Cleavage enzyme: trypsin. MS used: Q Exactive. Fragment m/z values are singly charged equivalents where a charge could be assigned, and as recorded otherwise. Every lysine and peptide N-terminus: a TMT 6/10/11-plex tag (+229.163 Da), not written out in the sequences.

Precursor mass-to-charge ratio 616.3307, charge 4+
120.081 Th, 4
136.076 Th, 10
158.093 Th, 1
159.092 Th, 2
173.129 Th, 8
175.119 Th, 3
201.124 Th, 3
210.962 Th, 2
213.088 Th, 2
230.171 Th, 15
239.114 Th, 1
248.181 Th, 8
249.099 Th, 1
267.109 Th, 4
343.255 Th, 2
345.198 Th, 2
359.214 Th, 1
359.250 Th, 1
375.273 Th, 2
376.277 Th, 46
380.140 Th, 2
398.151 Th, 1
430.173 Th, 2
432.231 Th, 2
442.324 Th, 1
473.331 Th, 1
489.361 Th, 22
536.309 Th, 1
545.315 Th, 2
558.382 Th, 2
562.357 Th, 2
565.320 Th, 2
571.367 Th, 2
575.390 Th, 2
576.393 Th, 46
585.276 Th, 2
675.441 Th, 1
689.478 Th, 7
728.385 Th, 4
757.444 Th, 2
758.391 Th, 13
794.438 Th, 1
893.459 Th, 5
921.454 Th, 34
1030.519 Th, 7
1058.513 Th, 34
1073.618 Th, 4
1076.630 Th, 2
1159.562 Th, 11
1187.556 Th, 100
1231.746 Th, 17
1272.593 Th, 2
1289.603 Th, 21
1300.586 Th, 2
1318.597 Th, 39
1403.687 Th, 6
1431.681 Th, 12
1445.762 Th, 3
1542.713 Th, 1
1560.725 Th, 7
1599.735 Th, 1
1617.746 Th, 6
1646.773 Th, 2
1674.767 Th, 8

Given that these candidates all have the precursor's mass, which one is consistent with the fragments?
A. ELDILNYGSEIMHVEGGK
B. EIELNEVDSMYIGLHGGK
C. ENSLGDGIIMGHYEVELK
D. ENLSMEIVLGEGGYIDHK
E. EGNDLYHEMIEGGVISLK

Which one? E, EGNDLYHEMIEGGVISLK. Ion matches (b and y): 2 for A, 3 for B, 3 for C, 2 for D and 14 for E.

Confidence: very high
Explained peaks: 136.076 -> Imm-Y; 173.129 -> int(IS-CO); 201.124 -> int(IS); 230.171 -> whole tag; 239.114 -> int(HE-CO); 249.099 -> int(HE-H2O); 267.109 -> int(HE); 359.214 -> b1; 359.250 -> y1-NH3; 376.277 -> y1; 380.140 -> int(HEM-H2O); 398.151 -> int(HEM); 430.173 -> int(YHE); 489.361 -> y2; 558.382 -> y3-H2O; 576.393 -> y3; 585.276 -> b8-H2O^2; 689.478 -> y4; 758.391 -> b5; 893.459 -> a6; 921.454 -> b6; 1030.519 -> a7; 1058.513 -> b7; 1159.562 -> a8; 1187.556 -> b8; 1300.586 -> b9-H2O; 1318.597 -> b9; 1403.687 -> a10; 1431.681 -> b10; 1542.713 -> b11-H2O; 1560.725 -> b11; 1599.735 -> b12-H2O; 1617.746 -> b12; 1646.773 -> a13; 1674.767 -> b13